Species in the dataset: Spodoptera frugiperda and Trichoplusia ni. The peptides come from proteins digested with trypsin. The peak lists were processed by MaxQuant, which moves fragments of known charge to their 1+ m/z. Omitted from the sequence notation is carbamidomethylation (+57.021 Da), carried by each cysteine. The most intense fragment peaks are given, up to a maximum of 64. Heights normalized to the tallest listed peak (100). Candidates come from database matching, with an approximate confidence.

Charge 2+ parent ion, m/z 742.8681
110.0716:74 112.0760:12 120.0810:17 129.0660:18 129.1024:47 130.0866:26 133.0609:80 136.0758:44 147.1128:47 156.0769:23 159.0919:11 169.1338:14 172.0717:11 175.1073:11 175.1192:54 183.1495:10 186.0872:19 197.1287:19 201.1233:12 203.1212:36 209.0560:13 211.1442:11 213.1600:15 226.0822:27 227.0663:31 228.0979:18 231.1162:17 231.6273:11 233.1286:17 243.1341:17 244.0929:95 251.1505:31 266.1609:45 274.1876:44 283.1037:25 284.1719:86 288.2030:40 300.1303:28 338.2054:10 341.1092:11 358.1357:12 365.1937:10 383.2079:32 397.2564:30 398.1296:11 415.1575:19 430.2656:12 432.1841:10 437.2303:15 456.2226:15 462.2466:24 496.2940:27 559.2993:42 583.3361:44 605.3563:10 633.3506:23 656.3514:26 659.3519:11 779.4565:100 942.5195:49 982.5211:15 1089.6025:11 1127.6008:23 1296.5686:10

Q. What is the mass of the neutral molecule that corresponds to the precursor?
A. 1483.722 Da. Working: subtract the proton mass 1.00728 from the m/z, then multiply by 2.

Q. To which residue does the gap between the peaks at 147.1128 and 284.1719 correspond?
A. Subtraction gives 137.0591, which matches the residue mass of histidine (H) (137.0589).

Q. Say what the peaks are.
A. y_1 +K 147.1128; y_2 +H 284.1719; y_3 +L 397.2564; y_4 +W 583.3361; y_6 +PV 779.4565; y_7 +Y 942.5195; y_9 +GQ 1127.6008; b_2 +DQ 244.0929; b_3 +N 358.1357; b_4 +G 415.1575; y_1-H2O 129.1024; y_1-NH3 130.0866; y_2-H2O 266.1609; b_2-H2O 226.0822; b_2-NH3 227.0663; b_3-NH3 341.1092; b_4-NH3 398.1296; int PV-CO 169.1338; int NG 172.0717; int GQ 186.0872; int PV 197.1287; int LH 251.1505; int QNG 300.1303; int PVW 383.2079; int WLH 437.2303; int PVWL 496.2940; int PVWLH 633.3506; H immonium 110.0716; Y immonium 136.0758; W immonium 159.0919

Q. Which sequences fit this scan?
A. DQNGQYPVWLHK, probability 99%